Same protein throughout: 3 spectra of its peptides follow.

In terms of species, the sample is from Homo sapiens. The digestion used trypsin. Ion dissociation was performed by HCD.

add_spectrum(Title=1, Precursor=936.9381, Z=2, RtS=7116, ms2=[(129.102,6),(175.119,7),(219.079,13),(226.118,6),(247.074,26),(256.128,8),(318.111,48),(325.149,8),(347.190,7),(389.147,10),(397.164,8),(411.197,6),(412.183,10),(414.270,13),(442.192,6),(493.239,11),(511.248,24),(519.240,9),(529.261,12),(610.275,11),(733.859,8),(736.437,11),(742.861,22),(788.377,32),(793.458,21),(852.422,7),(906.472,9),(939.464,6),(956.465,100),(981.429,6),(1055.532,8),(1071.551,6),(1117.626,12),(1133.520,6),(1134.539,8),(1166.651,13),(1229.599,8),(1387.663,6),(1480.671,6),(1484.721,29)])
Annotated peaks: 956.465 y10, 318.111 b3, 788.377 y8, 1484.721 y16, 247.074 b2, 742.861 y16++, 219.079 a2, 529.261 int. PGTSSV, 389.147 b4, 519.240 y5, 256.128 int. PGT, 733.859 y16-H2O++, 1229.599 y13, 1055.532 y11, 347.190 y3, 226.118 int. APG, 129.102 y1-H2O, 442.192 int. PTAGN[Deamidated], 1387.663 y15
Peptide call: DMAAPGTSSVPAPTAGN[Deamidated]AEK - confident

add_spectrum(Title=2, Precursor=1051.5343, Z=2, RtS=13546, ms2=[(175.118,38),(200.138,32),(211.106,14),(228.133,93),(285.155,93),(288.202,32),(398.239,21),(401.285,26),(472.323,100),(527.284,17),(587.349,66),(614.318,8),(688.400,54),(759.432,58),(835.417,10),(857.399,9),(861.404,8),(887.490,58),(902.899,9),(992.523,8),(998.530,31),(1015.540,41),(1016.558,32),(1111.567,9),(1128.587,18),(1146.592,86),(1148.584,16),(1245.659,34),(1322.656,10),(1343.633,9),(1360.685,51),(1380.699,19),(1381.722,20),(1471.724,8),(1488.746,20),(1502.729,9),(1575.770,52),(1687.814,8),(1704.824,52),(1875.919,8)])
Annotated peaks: 472.323 y4, 228.133 b2, 285.155 b3, 1146.592 y10, 587.349 y5, 887.490 y8, 759.432 y7, 688.400 y6, 1575.770 y14, 1704.824 y15, 1360.685 y12, 1015.540 y9, 175.118 y1, 1245.659 y11, 200.138 a2, 288.202 y2, 998.530 y9-NH3, 401.285 y3, 398.239 b4, 1488.746 y13, 1128.587 y10-H2O, 527.284 b5, 211.106 b2-NH3, 857.399 b8, 1343.633 b12, 614.318 b6, 1471.724 y13-NH3
Peptide call: NLGIESQDVMQQATN[Deamidated]AILR - confident

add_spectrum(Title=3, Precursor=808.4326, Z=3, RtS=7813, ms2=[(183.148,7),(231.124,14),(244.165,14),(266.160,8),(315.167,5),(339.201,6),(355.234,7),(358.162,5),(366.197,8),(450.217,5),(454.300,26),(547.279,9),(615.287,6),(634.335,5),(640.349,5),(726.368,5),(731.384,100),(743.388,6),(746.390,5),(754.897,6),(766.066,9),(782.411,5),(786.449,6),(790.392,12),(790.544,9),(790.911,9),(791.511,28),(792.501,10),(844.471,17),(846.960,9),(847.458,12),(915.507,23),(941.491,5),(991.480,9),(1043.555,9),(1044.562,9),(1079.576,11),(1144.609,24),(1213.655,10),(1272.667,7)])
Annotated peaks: 731.384 y7, 1144.609 y11, 915.507 y9, 844.471 y8, 847.458 b15++ iso1, 1079.576 y20++, 846.960 b15++, 1044.562 b19-NH3++, 1043.555 y10, 366.197 y7++, 266.160 b2, 1272.667 y12, 615.287 b5, 754.897 b13++, 339.201 int. PIQ, 743.388 b6, 634.335 y6, 726.368 b6-NH3, 941.491 b8, 746.390 b13-NH3++, 450.217 y4, 640.349 b11++
Peptide call: KHGYEKPTPIQTQAIPAIMSGR - confident

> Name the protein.
Probable ATP-dependent RNA helicase DDX46 (DDX46, Q7L014).

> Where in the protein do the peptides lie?
KHGYEKPTPIQTQAIPAIMSGR (389-410), DMAAPGTSSVPAPTAGNAEK (829-848), NLGIESQDVMQQATNAILR (864-882).

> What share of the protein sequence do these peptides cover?
The coverage comes to 61 of 1031 residues, or 6%.